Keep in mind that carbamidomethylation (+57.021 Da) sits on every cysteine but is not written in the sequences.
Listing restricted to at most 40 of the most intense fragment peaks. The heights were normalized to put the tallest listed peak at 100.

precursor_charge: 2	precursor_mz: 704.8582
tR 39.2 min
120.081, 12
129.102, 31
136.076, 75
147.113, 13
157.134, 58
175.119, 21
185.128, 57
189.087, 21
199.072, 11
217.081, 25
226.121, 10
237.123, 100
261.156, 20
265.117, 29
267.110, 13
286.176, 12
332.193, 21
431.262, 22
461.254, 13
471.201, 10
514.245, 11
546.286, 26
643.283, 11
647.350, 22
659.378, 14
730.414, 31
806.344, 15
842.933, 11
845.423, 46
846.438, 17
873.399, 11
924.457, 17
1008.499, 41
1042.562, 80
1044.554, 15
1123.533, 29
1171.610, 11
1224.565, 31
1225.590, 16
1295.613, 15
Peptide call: LATDYDALDVANK
Match confidence: very high
Runners-up: none in contention
Mods: none; Formula: C61H97N15O23; Theoretical neutral mass: 1407.6882 Da; Explained intensity: 57%; Backbone bonds with an ion: 12 of 12; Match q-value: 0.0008; Precursor neutral mass: 1407.702 Da; Specificity: one end was not made by the enzyme; Order not shown by the fragments: none
Peak labels: 129.10 [y1-H2O] | 136.08 [imm(Y)] | 147.11 [y1] | 157.13 [a2] | 185.13 [b2] | 189.09 [TD-CO internal] | 199.07 [TD-H2O internal] | 217.08 [TD internal] | 261.16 [y2] | 286.18 [b3] | 332.19 [y3] | 431.26 [y4] | 546.29 [y5] | 659.38 [y6] | 730.41 [y7] | 845.42 [y8] | 1008.50 [y9] | 1123.53 [y10] | 1224.57 [y11] | 1295.61 [y12]

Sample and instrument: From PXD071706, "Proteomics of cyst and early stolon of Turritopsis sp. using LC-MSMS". Sample conditions: organism: Turritopsis sp; material: cyst; treatment: mechanical injury. The protease here was trypsin. The peptide ions were fragmented by HCD; the mass spectrometer was LTQ Orbitrap.